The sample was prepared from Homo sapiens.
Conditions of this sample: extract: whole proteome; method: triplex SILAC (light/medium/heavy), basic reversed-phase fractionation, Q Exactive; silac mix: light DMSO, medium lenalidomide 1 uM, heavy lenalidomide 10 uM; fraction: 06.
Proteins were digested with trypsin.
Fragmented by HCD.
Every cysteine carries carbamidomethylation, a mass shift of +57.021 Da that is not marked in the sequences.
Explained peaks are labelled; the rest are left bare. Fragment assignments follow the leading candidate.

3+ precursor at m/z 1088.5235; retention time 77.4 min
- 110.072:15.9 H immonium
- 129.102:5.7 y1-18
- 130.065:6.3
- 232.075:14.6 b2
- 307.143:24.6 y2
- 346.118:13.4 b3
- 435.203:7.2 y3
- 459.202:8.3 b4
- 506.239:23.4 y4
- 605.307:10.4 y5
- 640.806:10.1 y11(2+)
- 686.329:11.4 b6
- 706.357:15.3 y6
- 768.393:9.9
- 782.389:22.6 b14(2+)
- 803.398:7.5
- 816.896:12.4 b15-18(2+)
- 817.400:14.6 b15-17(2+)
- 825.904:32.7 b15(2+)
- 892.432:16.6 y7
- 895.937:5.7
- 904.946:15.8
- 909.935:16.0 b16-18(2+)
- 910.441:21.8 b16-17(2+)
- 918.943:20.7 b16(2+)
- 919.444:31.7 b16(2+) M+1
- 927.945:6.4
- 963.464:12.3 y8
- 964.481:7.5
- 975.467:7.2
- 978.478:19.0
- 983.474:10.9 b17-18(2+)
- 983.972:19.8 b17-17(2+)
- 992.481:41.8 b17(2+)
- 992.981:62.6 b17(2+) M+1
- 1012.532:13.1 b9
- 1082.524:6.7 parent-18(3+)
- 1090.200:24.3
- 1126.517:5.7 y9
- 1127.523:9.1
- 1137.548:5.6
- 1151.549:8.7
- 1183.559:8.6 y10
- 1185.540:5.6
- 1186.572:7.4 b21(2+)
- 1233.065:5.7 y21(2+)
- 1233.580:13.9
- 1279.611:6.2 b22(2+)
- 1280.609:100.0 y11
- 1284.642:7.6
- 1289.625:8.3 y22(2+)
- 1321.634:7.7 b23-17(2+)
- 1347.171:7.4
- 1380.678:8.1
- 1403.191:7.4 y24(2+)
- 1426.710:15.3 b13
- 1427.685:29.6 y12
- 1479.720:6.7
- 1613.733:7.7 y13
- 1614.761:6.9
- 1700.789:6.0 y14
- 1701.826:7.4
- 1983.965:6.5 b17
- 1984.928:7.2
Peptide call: ACNLNLIGRPSTEHSWFPGYAWTVAQCK
Posterior probability: 99%
Other possibilities: none found
Modifications: only the fixed ones; Elemental formula: C146H215N41O41S2; Monoisotopic mass: 3262.5441 Da; Protein's organism: Homo sapiens; Neutral mass: 3262.549 Da; Stretches of unproven order: A1-C2, N5-L6, G8-R9, P10-E13, C27-K28